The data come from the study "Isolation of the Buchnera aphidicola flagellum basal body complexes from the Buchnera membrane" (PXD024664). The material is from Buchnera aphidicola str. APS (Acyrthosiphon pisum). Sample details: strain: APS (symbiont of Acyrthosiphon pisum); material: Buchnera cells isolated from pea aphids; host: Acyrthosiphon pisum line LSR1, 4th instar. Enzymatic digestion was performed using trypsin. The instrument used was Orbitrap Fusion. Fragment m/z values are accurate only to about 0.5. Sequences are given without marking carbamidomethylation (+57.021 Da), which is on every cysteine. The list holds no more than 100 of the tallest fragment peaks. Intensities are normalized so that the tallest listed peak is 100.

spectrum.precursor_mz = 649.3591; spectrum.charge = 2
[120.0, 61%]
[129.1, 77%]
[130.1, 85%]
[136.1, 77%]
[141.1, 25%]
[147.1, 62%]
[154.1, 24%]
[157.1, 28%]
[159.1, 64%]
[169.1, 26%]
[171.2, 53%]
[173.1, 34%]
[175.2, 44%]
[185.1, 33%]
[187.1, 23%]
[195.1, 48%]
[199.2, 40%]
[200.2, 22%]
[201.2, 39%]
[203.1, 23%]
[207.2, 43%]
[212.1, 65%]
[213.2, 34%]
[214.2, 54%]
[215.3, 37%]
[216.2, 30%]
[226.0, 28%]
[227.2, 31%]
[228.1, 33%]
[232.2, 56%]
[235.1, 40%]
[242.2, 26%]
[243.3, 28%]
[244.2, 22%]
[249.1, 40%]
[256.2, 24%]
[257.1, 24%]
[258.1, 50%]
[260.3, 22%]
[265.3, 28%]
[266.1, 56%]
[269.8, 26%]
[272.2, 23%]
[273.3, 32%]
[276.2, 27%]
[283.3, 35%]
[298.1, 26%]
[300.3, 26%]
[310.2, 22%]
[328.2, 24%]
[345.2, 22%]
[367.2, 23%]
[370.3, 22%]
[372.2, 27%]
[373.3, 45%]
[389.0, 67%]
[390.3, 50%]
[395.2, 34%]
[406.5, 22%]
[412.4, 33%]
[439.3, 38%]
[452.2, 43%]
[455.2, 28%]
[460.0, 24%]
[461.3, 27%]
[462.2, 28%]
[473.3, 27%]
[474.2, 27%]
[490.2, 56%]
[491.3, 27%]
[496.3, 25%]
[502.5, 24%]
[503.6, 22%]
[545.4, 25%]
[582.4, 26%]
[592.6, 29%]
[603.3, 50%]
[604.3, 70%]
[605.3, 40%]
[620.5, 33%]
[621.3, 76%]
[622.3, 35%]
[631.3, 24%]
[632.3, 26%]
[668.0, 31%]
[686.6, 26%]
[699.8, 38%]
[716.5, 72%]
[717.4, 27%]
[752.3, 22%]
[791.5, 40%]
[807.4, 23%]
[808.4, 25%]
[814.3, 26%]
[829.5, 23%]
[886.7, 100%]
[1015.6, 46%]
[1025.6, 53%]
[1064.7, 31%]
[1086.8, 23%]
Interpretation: NPAEGIILTNQK
Certainty: 0.99
Molecular formula: C56H96N16O19 | Mass error: -0.1 ppm | Explained intensity: 28% | Bonds covered: 10 of 11 | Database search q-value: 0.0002 | Observed mass: 1296.704 Da
Fragment annotation:
mz,ion
886.7,y8
129.1,y1-H2O
716.5,y6
389.0,y3
212.1,b2
147.1,y1
266.1,b3-NH3
490.2,y4
603.3,y5
195.1,b2-NH3
1015.6,y9
452.2,b5-NH3
283.3,b3
395.2,b4-NH3
592.6,y11++
717.4,y6 isotope
473.3,y4-NH3
372.2,y3-NH3
582.4,b6
808.4,b8
1086.8,y10
829.5,y7